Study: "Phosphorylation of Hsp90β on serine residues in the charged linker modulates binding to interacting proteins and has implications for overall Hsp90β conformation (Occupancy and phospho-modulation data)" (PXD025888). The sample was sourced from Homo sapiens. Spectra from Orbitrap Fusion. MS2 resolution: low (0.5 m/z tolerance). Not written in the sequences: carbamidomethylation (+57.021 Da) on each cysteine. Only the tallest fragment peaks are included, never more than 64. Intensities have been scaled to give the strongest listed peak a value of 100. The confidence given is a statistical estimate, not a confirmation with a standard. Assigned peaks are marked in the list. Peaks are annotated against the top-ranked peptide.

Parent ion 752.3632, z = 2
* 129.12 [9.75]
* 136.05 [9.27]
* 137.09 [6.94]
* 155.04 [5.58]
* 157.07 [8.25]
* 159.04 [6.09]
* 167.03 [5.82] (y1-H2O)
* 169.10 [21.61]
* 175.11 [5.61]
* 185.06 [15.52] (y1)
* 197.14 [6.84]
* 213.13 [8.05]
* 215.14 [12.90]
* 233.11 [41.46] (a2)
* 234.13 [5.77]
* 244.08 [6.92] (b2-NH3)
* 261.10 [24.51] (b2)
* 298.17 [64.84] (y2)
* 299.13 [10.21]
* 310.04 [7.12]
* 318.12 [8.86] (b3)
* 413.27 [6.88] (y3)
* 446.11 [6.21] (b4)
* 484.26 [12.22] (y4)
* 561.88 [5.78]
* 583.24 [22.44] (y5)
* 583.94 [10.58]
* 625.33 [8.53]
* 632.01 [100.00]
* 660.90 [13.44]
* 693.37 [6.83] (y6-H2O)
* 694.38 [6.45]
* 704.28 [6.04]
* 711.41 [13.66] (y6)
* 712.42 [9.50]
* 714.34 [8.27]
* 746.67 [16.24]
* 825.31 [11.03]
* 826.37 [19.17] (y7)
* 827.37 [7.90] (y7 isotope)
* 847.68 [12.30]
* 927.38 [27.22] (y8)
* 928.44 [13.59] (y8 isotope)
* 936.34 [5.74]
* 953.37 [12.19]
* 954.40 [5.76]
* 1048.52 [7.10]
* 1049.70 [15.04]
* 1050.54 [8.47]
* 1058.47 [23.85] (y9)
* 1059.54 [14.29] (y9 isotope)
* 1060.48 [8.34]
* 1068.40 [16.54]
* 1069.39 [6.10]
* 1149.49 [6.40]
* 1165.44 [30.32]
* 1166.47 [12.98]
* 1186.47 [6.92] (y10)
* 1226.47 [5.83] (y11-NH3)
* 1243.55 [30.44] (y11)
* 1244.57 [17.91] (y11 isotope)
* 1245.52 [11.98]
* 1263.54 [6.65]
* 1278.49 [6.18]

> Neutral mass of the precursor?
Neutral mass = 2 × (m/z − 1.00728) = 1502.712 Da.

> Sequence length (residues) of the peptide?
The peptide has 13 residues.

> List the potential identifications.
1. M[Oxidation]LGQMTDQVADLR[Label:13C(6)15N(4)]: almost certain, 99%

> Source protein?
Vinculin (VCL, P18206), residues 327 to 339.